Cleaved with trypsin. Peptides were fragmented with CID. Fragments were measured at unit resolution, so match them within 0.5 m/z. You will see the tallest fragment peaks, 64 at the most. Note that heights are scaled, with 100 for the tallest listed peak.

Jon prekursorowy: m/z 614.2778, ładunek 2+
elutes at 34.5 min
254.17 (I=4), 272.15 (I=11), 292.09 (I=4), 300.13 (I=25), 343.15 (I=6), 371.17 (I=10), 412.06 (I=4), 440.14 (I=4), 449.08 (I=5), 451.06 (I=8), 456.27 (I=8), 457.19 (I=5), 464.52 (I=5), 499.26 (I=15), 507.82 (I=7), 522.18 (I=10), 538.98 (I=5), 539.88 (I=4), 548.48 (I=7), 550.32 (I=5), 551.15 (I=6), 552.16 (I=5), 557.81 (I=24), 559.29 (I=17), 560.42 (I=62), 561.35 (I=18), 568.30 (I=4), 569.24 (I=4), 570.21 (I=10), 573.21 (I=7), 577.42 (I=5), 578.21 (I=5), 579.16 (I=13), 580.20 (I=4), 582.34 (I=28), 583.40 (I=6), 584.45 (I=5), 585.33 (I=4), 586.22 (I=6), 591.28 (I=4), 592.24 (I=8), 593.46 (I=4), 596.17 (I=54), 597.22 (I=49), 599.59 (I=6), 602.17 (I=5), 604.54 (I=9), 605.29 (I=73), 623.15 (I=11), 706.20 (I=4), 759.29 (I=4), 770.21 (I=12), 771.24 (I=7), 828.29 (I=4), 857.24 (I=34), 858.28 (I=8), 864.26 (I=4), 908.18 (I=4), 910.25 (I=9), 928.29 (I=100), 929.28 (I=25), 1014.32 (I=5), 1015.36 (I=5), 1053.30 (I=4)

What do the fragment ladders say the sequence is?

The neutral mass of the precursor (m/z 614.2778, 2+) is 1226.541 Da.

Beginning at water plus a proton (19.018), read the y ions from the C-terminus:
y? 451.06: +432.04 = an unassigned stretch
y? 522.18: +71.12 = A
y? 623.15: +100.97 = T
y? 770.21: +147.06 = a gap consistent with F, or M(+15.99)
y? 857.24: +87.03 = S
y? 928.29: +71.05 = A
Last y -> MH+ (whole peptide): 299.26 = a gap, perhaps L/I + W

b-ion series, N-terminus onward, starting at 1.007 (a proton):
b2 300.13: +299.12 = a gap, perhaps L/I + W
b3 371.17: +71.04 = A
b? 706.20: +335.03 = an unassigned stretch
b? 1053.30: +347.10 = an unassigned stretch
From: last b ion; to: whole peptide (MH+ - H2O); difference: 156.24 = R

b 1053.30 plus y 451.06 differs from the neutral mass plus two protons by 275.80 = a gap, perhaps E + F, or E + M(+15.99), or L/I + Y

Reading, N- to C-terminus: (299.12 Da)AS(147.06 Da)TA(275.80 Da)R (unresolved stretches are given as masses).

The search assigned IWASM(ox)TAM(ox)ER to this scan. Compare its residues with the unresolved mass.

299.12 Da is IW, whose residues add up to 299.163.
147.06 Da is M(ox), whose residues add up to 147.035.
275.80 Da is M(ox)E, whose residues add up to 276.078.
Total: 1226.542 Da calculated, 1226.541 Da from the precursor.

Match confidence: high, 99%
Labelled peaks:
y3: 451.06
y4: 522.18
y5: 623.15
y6: 770.21
y7: 857.24
y8: 928.29
y9++: 557.81
b2: 300.13
b3: 371.17
b6: 706.20
b9: 1053.30
y8-H2O: 910.25
b4-H2O: 440.14
b7-H2O: 759.29
a2: 272.15
a3: 343.15
precursor-H2O++: 605.29
y6 isotope: 771.24
y7 isotope: 858.28
y8 isotope: 929.28